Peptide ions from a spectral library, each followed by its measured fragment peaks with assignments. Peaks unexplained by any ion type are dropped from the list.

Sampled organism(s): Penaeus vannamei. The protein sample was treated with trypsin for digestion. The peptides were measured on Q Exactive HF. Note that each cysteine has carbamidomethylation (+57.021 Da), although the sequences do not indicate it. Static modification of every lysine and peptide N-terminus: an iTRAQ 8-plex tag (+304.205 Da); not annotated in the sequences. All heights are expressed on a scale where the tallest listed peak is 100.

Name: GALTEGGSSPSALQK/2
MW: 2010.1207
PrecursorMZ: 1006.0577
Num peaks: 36
362.227 59 b_1
405.269 29 a_2
433.264 100 b_2
451.311 87 y_1
497.272 6 internal PSALQ
518.353 22 a_3
546.348 72 b_3
562.344 23 y_2-NH3
579.370 27 y_2
629.386 17 b_4-H2O
647.395 29 b_4
692.454 25 y_3
748.444 8 a_5
758.439 7 b_5-H2O
763.494 12 y_4
776.438 45 b_5
833.464 16 b_6
890.482 19 b_7
947.576 44 y_6
949.520 9 a_8
959.498 12 b_8-H2O
977.512 22 b_8
997.055 12 precursor-H2O++
1034.608 15 y_7
1046.533 29 b_9-H2O
1064.544 33 b_9
1178.655 8 y_9
1235.681 25 y_10
1248.626 9 b_11
1301.658 9 b_12-H2O
1319.667 17 b_12
1364.723 10 y_11
1432.756 16 b_13
1465.773 13 y_12
1560.817 14 b_14
1578.838 11 y_13
Confidence: near certain

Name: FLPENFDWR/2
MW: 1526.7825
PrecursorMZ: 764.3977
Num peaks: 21
158.092 3 y_1-NH3
159.091 7 imm(W)
175.119 17 y_1
211.144 1 internal LP
227.102 4 internal PE
341.144 3 internal PEN
344.170 5 y_2-NH3
361.197 100 y_2
424.280 13 a_1
452.274 50 b_1
476.222 2 y_3
537.363 8 a_2
565.357 19 b_2
603.238 7 internal PENFD
737.333 5 y_5
791.460 1 b_4
905.502 2 b_5
946.402 3 y_7-NH3
963.429 26 y_7
1076.511 10 y_8
1167.588 6 b_7
Confidence: near certain